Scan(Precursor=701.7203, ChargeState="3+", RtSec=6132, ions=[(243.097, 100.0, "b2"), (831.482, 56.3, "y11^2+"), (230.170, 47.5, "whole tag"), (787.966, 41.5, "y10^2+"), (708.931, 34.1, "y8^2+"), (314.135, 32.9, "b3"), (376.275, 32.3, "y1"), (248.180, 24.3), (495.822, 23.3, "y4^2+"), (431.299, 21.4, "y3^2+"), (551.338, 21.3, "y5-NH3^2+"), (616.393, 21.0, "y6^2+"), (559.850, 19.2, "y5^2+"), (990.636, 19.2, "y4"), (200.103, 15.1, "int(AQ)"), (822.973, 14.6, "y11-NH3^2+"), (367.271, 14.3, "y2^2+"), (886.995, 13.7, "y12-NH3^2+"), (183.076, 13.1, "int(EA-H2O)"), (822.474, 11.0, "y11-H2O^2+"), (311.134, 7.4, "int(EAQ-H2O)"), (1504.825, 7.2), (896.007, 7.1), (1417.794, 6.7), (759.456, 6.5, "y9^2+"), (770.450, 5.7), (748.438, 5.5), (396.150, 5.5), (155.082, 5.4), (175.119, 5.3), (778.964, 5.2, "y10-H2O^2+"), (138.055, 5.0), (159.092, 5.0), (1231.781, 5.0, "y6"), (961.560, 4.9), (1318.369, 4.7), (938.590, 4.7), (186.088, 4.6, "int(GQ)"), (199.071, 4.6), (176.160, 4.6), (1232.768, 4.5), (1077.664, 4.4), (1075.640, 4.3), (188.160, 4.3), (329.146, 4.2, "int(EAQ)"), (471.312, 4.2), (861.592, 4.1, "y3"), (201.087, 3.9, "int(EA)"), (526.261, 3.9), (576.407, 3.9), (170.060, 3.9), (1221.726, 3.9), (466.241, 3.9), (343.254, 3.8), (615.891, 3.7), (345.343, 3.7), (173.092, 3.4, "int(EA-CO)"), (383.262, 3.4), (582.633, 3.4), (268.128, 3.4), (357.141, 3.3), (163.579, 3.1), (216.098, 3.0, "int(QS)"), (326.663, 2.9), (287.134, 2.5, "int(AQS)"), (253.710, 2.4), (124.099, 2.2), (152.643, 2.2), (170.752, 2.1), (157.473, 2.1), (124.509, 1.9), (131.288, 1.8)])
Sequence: (+42.01)-AEAQSGTGQLQEQK(+229.16)K(+229.16), 99%
PTMs: acetylation on the N-terminus, a TMT 6/10/11-plex tag on K14 and a TMT 6/10/11-plex tag on K15
Calculated monoisotopic mass: 2102.1373 Da
Error: +0.8 ppm
Matched intensity: 76%
Bond coverage: 12 of 14
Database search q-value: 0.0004
Source protein: AP-4 complex accessory subunit RUSC1 (RUSC1, Q9BVN2)
Position in protein: 471-485
Protein's organism: Homo sapiens
Measured neutral mass: 2102.139 Da
Stretches of unproven order: A1-E2, G8-Q9

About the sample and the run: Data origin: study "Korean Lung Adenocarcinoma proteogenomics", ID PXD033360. The material is from Homo sapiens. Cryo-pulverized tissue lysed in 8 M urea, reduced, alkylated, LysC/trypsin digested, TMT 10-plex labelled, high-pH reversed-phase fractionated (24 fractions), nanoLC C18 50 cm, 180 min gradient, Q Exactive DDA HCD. Experimental condition: material: lung tissue; clinical group: never-smoker lung adenocarcinoma without EGFR or ALK alteration; extract: tryptic peptides, high-pH reversed-phase fraction, global proteome; fraction: 24. Proteolysis: trypsin. Instrument: Q Exactive, HCD.